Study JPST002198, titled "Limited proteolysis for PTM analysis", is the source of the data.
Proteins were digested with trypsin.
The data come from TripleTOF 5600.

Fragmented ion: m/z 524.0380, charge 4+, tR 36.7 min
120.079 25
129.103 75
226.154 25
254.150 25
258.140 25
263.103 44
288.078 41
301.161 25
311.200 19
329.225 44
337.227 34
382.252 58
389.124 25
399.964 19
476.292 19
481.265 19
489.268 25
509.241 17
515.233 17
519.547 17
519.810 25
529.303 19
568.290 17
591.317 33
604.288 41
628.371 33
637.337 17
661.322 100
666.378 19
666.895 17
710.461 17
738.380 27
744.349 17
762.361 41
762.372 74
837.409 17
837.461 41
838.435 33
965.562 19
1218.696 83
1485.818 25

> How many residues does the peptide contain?
It has 19 residues.

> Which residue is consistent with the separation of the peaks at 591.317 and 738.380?
The gap amounts to 147.063; the matching residue is phenylalanine (F) at residue mass 147.068.

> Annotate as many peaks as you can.
y4 = 489.268, y5 +D = 604.288, y6 +G = 661.322, y7 +T = 762.361, b3 +SKI = 329.225, b4 +F = 476.292, b5 +D = 591.317, b6 +F = 738.380, b7 +V = 837.461, b8 +K = 965.562, b11 +PGV = 1218.696, b12 2+ +I = 666.378, y1-H2O = 129.103, y2-NH3 = 258.140, y7-H2O = 744.349, y14-NH3 = 1485.818, parent-H2O 4+ = 519.547, internal-PGV = 254.150, internal-FD = 263.103, internal-FDFV = 509.241, Imm-F = 120.079

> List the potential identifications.
SKIFDFVKPGVITGDDVQK
Confidence: confident

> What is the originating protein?
Fructose-bisphosphate aldolase class 2 (fbaA, P0AB72, Escherichia coli), residues 2 to 20.